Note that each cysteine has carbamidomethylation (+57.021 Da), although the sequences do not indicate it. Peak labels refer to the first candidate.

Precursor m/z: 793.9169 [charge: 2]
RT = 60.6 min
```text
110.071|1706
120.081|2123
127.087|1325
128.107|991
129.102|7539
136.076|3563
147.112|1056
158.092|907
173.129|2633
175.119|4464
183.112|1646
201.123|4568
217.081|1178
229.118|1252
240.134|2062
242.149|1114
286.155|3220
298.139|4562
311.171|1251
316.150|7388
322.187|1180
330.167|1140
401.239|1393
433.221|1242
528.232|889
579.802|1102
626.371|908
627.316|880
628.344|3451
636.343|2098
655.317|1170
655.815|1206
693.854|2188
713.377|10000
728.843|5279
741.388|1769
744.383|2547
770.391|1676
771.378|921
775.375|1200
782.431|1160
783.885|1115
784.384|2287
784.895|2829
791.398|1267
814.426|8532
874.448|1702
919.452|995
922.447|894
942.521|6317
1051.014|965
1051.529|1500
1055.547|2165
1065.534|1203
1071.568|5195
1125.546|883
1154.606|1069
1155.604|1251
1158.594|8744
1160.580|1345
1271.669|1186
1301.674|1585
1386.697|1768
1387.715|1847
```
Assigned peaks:
- y1 +R, 175.119
- y2 +F, 322.187
- y5 +PFF, 713.377
- y6 +T, 814.426
- y7 +K, 942.521
- y8 +E, 1071.568
- y9 +S, 1158.594
- y9 2+, 579.802
- y10 +L, 1271.669
- y10 2+, 636.343
- y11 +D, 1386.697
- y11 2+, 693.854
- y12 2+ +T, 744.383
- b2 +VT, 201.123
- b3 +D, 316.150
- b8, 874.448
- y1-NH3, 158.092
- b2-H2O, 183.112
- b3-H2O, 298.139
- a2, 173.129
- internal TD, 217.081
- internal DL, 229.118
- internal TDL, 330.167
- Imm-F, 120.081
Candidates:
* VTDLSEKTPFFFR: 0.99
Mods: none; Calculated monoisotopic mass: 1585.8140 Da; Precursor mass error: +3.3 ppm; Cleavages seen: 10 of 12; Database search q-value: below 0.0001; Organism: Mus musculus

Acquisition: The sample material stems from Mus musculus. Tissue proteins run briefly into an SDS-PAGE gel, single band excised, trypsin digested; label-free shotgun LC-MS/MS on a Q Exactive HF; Mascot search against mouse SwissProt. The proteins underwent trypsin digestion. MS/MS on Q Exactive HF, fragmentation by HCD.